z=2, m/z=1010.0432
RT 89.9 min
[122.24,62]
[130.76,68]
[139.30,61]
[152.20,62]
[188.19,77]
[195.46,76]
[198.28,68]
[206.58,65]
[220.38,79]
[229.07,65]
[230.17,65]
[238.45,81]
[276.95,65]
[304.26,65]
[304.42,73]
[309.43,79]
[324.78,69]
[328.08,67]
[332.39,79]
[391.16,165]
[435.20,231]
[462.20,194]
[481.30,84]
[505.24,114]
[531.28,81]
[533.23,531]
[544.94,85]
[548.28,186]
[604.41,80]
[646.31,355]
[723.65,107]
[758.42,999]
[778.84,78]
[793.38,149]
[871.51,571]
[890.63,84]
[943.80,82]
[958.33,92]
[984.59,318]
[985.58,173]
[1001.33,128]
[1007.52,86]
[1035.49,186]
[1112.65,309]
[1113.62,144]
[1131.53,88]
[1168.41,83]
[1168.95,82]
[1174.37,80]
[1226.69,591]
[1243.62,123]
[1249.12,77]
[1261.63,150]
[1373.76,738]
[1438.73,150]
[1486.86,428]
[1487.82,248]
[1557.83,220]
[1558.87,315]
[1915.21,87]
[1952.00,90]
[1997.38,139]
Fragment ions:
y3 +MER	435.20
y4 +L	548.28
y6 +PL	758.42
y7 +L	871.51
y8 +I	984.59
y9 +Q	1112.65
y10 +N	1226.69
y11 +F	1373.76
y12 +L	1486.86
b4	391.16
b5 +A	462.20
b6 +A	533.23
b7 +L	646.31
b8 +F	793.38
b10 +NQ	1035.49
b11-NH3	1131.53
a6	505.24
Top hit: DFGAAALFNQILPLLMER
Conf.: 0.99
Modifications: none; Share of listed intensity explained: 58%; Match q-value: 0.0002; Protein match: U2 snRNP component prp10 (prp10, Q10178); Organism: Schizosaccharomyces pombe; Precursor neutral mass: 2018.072 Da

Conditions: Sample species: Schizosaccharomyces pombe. Sample conditions: strain: h- cwf28-TAP::KanMX4; genotype: Cwf28 C-terminally TAP-tagged; material: tandem affinity purification eluate from cells; treatment: bait: Cwf28-TAP; medium: YE + 5S, 32 °C; extract: tandem affinity purification, tryptic digest. Cleaved with trypsin. Peptides were fragmented with HCD and the spectra were recorded on LTQ Orbitrap Elite.